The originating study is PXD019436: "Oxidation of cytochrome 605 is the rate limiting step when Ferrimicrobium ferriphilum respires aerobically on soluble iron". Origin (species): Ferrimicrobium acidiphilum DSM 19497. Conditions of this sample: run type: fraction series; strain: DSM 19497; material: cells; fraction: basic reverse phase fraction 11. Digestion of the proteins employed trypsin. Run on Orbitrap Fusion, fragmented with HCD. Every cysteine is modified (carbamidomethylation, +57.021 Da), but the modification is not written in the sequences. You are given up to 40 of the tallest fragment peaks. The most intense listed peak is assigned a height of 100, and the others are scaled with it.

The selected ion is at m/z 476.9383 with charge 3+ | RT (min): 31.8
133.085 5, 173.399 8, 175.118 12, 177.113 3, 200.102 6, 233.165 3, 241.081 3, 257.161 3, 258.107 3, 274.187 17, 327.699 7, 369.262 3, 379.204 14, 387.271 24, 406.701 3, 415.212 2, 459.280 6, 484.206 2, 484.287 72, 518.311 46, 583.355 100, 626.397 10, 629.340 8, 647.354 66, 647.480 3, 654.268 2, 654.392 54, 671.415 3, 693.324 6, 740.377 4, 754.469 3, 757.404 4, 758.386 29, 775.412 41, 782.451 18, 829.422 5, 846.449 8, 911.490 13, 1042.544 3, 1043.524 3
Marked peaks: 175.118 [y1] | 274.187 [y2] | 387.271 [y3] | 518.311 [y4] | 647.354 [y5] | 775.412 [y6] | 846.449 [y7] | 369.262 [b3] | 484.287 [b4] | 583.355 [b5] | 654.392 [b6] | 327.699 [b6++] | 782.451 [b7] | 911.490 [b8] | 257.161 [y2-NH3] | 629.340 [y5-H2O] | 757.404 [y6-H2O] | 758.386 [y6-NH3] | 379.204 [y6-H2O++] | 829.422 [y7-NH3] | 415.212 [y7-NH3++] | 1043.524 [y9-NH3] | 626.397 [a6] | 200.102 [int. AQ] | 258.107 [int. QE]
Interpretation: RLVDVAQEMIVR - high, 99%
Modified residues: none; Calculated monoisotopic mass: 1427.7919 Da; Error: +0.8 ppm